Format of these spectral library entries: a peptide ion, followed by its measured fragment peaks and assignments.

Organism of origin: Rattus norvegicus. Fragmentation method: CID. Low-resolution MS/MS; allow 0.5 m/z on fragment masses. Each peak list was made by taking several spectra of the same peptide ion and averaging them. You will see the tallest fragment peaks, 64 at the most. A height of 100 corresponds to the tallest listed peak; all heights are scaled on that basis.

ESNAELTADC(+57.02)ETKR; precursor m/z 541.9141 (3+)
175.20 3 y1+
226.20 3
244.20 3
251.10 8
257.20 3
268.20 8
313.10 8 b3-H2O+
347.20 3
356.20 4
372.30 3
384.20 30 b4-H2O+
385.20 3
404.70 5
440.30 17 y7++
464.10 3
470.10 11 y12+++
477.10 3
478.30 3
479.40 3
480.30 3
481.40 3
490.80 45 y8++
495.50 3
496.20 9
498.30 6
499.30 3
501.40 3
505.60 6
507.30 3
510.10 4
510.90 4
511.70 3
513.10 25 b5-H2O+
514.20 4
517.40 3
518.60 5
519.50 8
520.40 3
523.30 22
524.40 26
525.30 3
530.10 83
532.20 42
533.00 26
533.90 5
547.40 25 y9++
602.80 5
612.00 100 y10++
626.20 9 b6-H2O+
647.30 14 y11++
669.20 3
693.40 5 y5+
704.40 6 y12++
709.30 5
710.30 5
718.40 3
727.20 3
830.50 8
831.40 9
832.50 3
879.40 4 y7+
934.50 3
935.50 3
944.50 3
How sure: almost certain

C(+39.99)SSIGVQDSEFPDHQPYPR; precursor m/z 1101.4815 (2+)
394.80 5
412.90 7 b4-H2O+
430.80 12 b4+
488.00 25 b5+
505.00 8
513.00 5
532.20 39 y4+
533.30 6 y4+ 13C
559.00 5 a6+
586.90 19 b6+
642.20 12 y5-H2O+
643.10 6
660.30 11 y5+
661.00 8
678.50 6
686.90 11 y11++ or a7+
744.80 5
745.40 7
781.50 6
797.30 51 y6+
798.40 19 y6+ 13C
799.60 12
800.10 9
808.40 7 y13++
829.70 5
858.40 7
886.40 13 y15++
887.60 7
917.10 7 b9+
942.80 9 y16++
987.60 7
991.40 8 y8-H2O+
992.20 7
1009.30 100 y8+
1010.30 47 y8+ 13C
1011.30 8
1082.00 15
1083.00 8
1156.30 54 y9+
1157.30 26 y9+ 13C
1158.30 6
1194.10 10
1285.40 12 y10+
1286.70 5
1354.40 6 y11-H2O+
1372.30 41 y11+
1373.40 23 y11+ 13C
1374.30 7
1469.90 7
1487.40 20 y12+
1488.10 9
1542.30 21 b14+
1543.70 9
1581.40 9
1597.40 12 y13-H2O+
1599.00 10
1615.40 16 y13+
1616.80 9
1670.30 30 b15+
1671.40 21 b15+ 13C
1672.40 7
1772.30 9
1930.10 14
1931.20 7
How sure: almost certain